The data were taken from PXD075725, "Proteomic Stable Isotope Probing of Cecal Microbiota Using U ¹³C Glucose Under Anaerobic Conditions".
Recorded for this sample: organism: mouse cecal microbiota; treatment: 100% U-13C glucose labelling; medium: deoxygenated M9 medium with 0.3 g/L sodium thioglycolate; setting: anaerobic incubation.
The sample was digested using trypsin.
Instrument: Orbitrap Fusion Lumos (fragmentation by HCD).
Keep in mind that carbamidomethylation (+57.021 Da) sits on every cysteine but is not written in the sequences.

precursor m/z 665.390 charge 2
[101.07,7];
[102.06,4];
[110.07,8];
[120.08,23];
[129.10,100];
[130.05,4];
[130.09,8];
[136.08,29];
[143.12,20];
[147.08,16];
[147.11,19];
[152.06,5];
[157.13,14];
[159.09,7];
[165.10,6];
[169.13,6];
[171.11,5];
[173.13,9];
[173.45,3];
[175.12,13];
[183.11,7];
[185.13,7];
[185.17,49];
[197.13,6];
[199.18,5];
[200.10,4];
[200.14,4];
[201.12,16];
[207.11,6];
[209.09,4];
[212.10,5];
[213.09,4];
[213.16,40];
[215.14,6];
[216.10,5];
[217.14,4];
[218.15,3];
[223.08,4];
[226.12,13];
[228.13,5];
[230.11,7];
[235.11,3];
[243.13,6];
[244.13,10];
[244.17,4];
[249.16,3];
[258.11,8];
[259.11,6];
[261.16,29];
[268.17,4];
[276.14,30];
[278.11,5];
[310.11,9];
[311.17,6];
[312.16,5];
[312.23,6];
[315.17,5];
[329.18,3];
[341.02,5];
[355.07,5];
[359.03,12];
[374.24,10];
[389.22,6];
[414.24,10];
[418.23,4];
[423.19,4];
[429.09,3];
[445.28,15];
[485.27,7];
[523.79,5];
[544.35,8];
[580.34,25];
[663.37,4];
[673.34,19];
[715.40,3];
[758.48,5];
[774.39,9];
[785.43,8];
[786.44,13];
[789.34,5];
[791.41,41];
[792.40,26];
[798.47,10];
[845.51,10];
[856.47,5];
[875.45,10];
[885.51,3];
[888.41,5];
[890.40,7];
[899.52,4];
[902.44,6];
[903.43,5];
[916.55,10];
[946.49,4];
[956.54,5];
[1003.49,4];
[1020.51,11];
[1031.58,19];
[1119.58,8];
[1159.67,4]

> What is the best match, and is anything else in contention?
GIKDASTIVAINK
How sure: 99%

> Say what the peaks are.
{"y1": 147.11, "y2": 261.16, "y3": 374.24, "y4": 445.28, "y5": 544.35, "y7": 758.48, "y8": 845.51, "y9": 916.55, "y10": 1031.58, "y11": 1159.67, "y11^2": 580.34, "b2": 171.11, "b4": 414.24, "b5": 485.27, "b8": 786.44, "b9": 885.51, "b10": 956.54, "y1-H2O": 129.10, "y1-NH3": 130.09, "y2-NH3": 244.13, "y9-NH3": 899.52, "a2": 143.12, "int. KDA": 315.17}

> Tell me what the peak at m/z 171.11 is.
It is b2 at m/z 171.11: the first 2 residues (GI), charge 1+.

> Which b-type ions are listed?
b2, b4, b5, b8, b9 and b10.

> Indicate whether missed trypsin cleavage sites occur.
1 found, after K3.